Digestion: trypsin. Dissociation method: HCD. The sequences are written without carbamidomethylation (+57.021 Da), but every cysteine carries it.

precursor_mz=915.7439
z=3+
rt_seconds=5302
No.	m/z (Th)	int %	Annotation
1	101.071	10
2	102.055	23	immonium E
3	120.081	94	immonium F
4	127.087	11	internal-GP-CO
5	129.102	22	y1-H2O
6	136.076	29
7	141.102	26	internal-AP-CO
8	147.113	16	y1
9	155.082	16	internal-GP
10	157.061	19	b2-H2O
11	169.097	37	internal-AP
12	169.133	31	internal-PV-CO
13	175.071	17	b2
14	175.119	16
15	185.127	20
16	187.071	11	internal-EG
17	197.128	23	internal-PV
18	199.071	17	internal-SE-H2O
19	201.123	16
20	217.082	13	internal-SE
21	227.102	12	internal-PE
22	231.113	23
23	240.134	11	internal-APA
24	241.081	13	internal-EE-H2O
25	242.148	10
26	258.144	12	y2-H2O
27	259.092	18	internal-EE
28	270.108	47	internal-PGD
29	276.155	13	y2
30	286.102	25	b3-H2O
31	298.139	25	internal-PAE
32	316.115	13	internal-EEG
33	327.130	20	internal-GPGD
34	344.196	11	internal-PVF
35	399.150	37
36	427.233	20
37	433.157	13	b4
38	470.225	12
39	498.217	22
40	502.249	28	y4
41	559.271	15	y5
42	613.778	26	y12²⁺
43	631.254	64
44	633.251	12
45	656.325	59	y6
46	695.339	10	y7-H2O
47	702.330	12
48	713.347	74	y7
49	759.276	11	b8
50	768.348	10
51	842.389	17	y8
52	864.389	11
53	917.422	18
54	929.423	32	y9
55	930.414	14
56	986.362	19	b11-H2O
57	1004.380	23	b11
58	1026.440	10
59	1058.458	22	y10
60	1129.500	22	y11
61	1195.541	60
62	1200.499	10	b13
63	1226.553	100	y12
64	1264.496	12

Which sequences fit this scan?
SSEEGPGDSASPVFTAPAESEGPGPEEK
Conf.: 0.99
Other contenders: none

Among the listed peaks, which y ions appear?
y1, y2, y4, y5, y6, y7, y8, y9, y10, y11 and y12.